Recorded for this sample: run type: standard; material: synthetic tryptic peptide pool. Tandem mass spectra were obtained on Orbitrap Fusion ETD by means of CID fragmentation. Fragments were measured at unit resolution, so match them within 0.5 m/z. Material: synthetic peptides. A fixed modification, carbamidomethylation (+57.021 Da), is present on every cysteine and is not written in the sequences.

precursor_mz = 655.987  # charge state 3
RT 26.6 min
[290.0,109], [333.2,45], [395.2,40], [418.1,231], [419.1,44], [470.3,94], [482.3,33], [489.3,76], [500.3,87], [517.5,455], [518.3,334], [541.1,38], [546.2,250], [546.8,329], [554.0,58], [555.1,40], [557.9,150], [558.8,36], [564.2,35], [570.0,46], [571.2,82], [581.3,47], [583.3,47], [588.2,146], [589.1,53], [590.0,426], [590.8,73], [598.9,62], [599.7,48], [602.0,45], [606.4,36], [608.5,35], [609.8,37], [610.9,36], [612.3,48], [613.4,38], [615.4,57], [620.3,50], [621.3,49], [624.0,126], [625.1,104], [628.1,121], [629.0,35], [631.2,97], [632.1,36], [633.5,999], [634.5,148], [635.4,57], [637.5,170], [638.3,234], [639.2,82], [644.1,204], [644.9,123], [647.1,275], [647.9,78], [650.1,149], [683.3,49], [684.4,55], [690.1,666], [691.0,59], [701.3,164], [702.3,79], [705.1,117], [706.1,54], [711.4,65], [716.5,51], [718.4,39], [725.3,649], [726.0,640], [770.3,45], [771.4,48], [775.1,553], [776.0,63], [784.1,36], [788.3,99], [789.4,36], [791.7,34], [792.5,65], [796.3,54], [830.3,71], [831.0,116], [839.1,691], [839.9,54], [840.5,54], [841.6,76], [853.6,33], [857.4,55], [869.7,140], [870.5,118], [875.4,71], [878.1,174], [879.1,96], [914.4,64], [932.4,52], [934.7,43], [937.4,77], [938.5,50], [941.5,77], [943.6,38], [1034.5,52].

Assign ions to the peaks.
333.2  y3
470.3  y4
583.3  y5
711.4  y7
840.5  y8
937.4  y9
1034.5  y10
546.2  y11²⁺
590.0  y12²⁺
633.5  y13²⁺
690.1  y14²⁺
725.3  y15²⁺
775.1  y16²⁺
839.1  y17²⁺
290.0  b2
418.1  b3
588.2  b5
701.3  b6
788.3  b7
875.4  b8
932.4  b9
571.2  b5-NH3
650.1  prec-H2O³⁺
419.1  b3+i
589.1  b5+i
702.3  b6+i
789.4  b7+i
938.5  y9+i

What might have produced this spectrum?
CEQVALSSGPPEGALHASR (99%)